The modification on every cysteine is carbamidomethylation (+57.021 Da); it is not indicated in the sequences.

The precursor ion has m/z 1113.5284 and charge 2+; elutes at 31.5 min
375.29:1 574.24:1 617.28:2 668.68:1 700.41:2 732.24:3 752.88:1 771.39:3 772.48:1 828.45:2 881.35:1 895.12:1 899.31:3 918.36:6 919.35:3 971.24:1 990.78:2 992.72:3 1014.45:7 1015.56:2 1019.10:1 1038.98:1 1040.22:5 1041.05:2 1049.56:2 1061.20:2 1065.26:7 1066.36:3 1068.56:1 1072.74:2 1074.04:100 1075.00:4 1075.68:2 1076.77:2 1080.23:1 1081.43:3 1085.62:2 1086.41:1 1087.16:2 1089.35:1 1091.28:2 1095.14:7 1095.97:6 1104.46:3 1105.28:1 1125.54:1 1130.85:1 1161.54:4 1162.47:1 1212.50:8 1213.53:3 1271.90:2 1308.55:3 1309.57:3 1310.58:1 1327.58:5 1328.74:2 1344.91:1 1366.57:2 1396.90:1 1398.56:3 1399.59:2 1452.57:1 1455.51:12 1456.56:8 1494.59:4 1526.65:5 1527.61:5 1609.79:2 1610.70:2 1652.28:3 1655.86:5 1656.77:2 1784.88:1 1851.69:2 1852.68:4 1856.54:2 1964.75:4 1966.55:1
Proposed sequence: LKEAEEAGADFFGEDEIIDK - 99%
Molecular formula: C98H148N22O37; Monoisotopic mass: 2225.0376 Da; Precursor mass error: +2.1 ppm; Backbone bonds with an ion: 12 of 19; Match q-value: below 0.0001; Species: Eubacterium limosum; Neutral mass: 2225.042 Da; Stretches of unproven order: L1-E5, G13-E14, E16-I17, D19-K20
Fragment annotation: b6 at 700.41; y6 at 732.24; b7 at 771.39; b7 M+1 at 772.48; b9 at 899.31; y8 at 918.36; y8 M+1 at 919.35; b10 at 1014.45; b10 M+1 at 1015.56; y9 at 1065.26; y9 M+1 at 1066.36; prec-H2O++ at 1104.46; b11 at 1161.54; b11 M+1 at 1162.47; y10 at 1212.50; y10 M+1 at 1213.53; b12 at 1308.55; y11 at 1327.58; y11 M+1 at 1328.74; y12 at 1398.56; y12 M+1 at 1399.59; y13 at 1455.51; y13 M+1 at 1456.56; b14 at 1494.59; y14 at 1526.65; y14 M+1 at 1527.61; b15 at 1609.79; b15 M+1 at 1610.70; y15 at 1655.86; y15 M+1 at 1656.77; b17 at 1851.69; b18 at 1964.75

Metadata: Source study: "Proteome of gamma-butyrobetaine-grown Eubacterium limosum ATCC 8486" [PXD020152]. Origin (species): Eubacterium limosum. The sample: strain: ATCC 8486; genome: CP019962.1; material: cells; treatment: gamma-butyrobetaine as growth substrate; dose: 50 mM; medium: defined anaerobic low salt medium. Digestion was done with trypsin. Tandem mass spectra were obtained on Orbitrap Fusion. Fragment m/z values are accurate only to about 0.5.